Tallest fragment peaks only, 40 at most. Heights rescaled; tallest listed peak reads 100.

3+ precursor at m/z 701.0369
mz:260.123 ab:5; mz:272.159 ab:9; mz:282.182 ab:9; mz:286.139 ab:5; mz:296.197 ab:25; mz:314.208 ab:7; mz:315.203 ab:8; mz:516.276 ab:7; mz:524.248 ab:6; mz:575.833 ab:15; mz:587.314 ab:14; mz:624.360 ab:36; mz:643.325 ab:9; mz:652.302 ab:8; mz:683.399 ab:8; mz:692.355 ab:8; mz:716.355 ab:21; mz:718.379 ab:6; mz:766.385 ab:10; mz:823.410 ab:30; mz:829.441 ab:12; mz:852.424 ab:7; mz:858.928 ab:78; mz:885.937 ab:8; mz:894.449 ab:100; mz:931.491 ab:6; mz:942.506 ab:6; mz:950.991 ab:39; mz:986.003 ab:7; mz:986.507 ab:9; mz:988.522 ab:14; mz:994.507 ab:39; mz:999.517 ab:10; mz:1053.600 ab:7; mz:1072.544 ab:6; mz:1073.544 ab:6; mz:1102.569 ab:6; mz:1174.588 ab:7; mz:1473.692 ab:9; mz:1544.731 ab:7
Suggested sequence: LSIAANC[Carbamidomethyl]RIC[Carbamidomethyl]LIEASNAPK (confidence 99%)
Explained intensity: 67%
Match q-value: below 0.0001
Observed mass: 2100.089 Da
Order not fixed by the main ion series: C7-L11, S15-N16, A17-K19
Ion assignments:
272.159 internal-SIA
296.197 b3-H2O
314.208 b3
315.203 y3
516.276 y5
587.314 y6
716.355 y7
766.385 y13++
823.410 y14++
829.441 y8
858.928 y15++
885.937 y16-NH3++
894.449 y16++
950.991 y17++
986.003 y18-NH3++
986.507 y18-NH3++ isotope
994.507 y18++

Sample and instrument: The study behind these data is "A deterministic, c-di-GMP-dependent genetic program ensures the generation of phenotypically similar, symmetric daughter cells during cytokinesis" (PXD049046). Organism of origin: Myxococcus xanthus. Recorded for this sample: material: cells; treatment: biotin 100 µM and cephalexin 35 µg/ml; time: 4 h; medium: 1% CTT liquid medium; extract: streptavidin enrichment of biotinylated proteins, on-bead tryptic digest. enzyme=trypsin. Mass spectrometer: Orbitrap Exploris 480. Fragmentation method: HCD.